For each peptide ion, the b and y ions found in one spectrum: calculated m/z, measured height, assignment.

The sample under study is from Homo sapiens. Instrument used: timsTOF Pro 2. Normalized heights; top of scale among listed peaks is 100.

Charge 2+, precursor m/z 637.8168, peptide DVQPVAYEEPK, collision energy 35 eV
215.103 71.7% <b2> | 244.166 36.2% <y2> | 343.161 34.2% <b3> | 502.251 25.7% <y4> | 665.314 35.5% <y5>
736.351 44.1% <y6> | 835.420 15.1% <y7> | 902.425 29.6% <b8> | 932.472 100.0% <y8> | 1060.531 27.6% <y9>

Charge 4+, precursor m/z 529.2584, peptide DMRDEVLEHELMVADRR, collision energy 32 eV
331.220 40.7% <y2> | 495.263 100.0% <y8(2+)> | 518.203 53.3% <b4> | 563.793 80.0% <y9(2+)> | 616.353 26.7% <y5>
647.245 43.7% <b5> | 684.856 48.9% <y11(2+)> | 746.314 59.3% <b6> | 747.393 43.0% <y6> | 856.425 46.7% <y14(2+)>
859.398 6.7% <b7> | 860.477 45.9% <y7> | 988.440 34.1% <b8> | 989.520 20.0% <y8>

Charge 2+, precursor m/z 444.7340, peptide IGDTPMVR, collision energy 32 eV
274.187 100.0% <y2> | 405.228 37.6% <y3> | 502.281 89.5% <y4> | 603.328 56.4% <y5> | 714.349 39.1% <b7>
718.355 69.2% <y6> | 775.377 68.4% <y7>

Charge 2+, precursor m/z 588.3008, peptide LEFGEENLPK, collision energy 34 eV
243.134 53.3% <b2> | 244.166 41.7% <y2> | 357.250 23.3% <y3> | 390.202 93.3% <b3> | 471.293 63.3% <y4>
576.266 20.8% <b5> | 600.335 100.0% <y5> | 705.309 20.0% <b6> | 729.378 7.5% <y6> | 786.399 55.0% <y7>
819.352 45.8% <b7> | 933.468 56.7% <y8> | 1062.510 68.3% <y9>

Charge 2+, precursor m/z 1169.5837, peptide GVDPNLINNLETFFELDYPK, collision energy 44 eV
407.229 61.5% <y3> | 483.220 100.0% <b5> | 596.304 21.9% <b6> | 709.388 53.1% <b7> | 764.383 67.7% <y6>